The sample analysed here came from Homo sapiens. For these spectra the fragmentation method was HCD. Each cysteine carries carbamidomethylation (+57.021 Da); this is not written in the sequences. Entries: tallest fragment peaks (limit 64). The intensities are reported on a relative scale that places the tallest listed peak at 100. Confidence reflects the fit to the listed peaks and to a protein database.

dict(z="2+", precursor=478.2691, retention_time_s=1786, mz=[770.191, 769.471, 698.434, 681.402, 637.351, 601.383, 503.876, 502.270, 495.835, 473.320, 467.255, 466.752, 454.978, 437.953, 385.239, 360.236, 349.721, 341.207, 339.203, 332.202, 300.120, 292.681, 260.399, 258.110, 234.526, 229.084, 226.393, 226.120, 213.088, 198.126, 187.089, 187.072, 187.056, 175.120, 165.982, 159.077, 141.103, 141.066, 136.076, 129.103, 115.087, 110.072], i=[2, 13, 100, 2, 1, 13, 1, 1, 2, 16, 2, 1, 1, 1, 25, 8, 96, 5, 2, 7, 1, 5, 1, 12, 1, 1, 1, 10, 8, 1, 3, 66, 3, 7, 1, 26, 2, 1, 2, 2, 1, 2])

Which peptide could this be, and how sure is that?
DAAPQLGKR (prob. 99%)

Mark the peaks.
a2: 159.077
y1: 175.120
b2: 187.072
internal PQ-CO: 198.126
internal PQ: 226.120
b3: 258.110
y5-NH3++: 292.681
internal PQL: 339.203
y6-NH3++: 341.207
y6++: 349.721
y3: 360.236
y7++: 385.239
y4: 473.320
y5: 601.383
y6-NH3: 681.402
y6: 698.434
y7: 769.471

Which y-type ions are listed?
y1, y3, y4, y5, y6 and y7.

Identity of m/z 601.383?
The identity of the m/z 601.383 peak is y5: the last 5 residues (QLGKR), charge 1+.

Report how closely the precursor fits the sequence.
Computed m/z 478.2696, giving -1.1 ppm error.